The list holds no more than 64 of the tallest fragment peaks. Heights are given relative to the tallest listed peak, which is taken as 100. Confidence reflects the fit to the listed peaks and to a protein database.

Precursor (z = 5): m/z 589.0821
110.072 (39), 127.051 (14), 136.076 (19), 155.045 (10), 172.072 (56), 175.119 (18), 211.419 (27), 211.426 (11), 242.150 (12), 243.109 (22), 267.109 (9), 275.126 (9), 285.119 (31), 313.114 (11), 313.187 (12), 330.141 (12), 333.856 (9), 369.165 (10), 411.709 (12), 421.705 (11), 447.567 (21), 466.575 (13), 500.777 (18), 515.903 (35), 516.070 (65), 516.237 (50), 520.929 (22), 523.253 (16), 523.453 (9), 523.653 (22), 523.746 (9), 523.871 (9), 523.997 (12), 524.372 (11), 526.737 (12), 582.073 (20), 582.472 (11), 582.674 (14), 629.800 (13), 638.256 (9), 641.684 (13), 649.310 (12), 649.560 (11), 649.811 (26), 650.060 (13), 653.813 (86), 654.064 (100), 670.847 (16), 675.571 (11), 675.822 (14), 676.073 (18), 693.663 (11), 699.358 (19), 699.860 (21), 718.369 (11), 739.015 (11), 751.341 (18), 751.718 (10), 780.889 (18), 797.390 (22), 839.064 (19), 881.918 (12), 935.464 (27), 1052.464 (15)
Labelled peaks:
  172.072 b2
  110.072 imm(H)
  520.929 y13(3+)
  243.109 b3
  447.567 y11(3+)
  699.860 y12(2+) isotope
  699.358 y12(2+)
  136.076 imm(Y)
  839.064 y23(3+)
  175.119 y1
  500.777 y8(2+)
  780.889 y13(2+)
  670.847 y11(2+)
  466.575 y12(3+)
  330.141 b4
  881.918 y15(2+)
  739.015 y19(3+)
  313.114 b4-17
  155.045 b2-17
First choice: GNASPGAATHDSLSDYGPQDSRPTPMRR
Posterior probability: 0.90
Modified residues: none; Molecular formula: C120H189N41O44S; Monoisotopic mass: 2940.3533 Da; Matched intensity: 30%; Backbone bonds with an ion: 11 of 27; Species: Homo sapiens; Observed mass: 2940.374 Da; Stretches of unproven order: G1-N2, G6-T9, H10-L13, S14-D15, P18-D20, S21-R27

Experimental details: Sample from Homo sapiens. Recorded for this sample: strain: U2OS; material: cells; method: Q Exactive HF; fraction: F4. Proteins were cut into peptides with trypsin. The fragments were produced by HCD.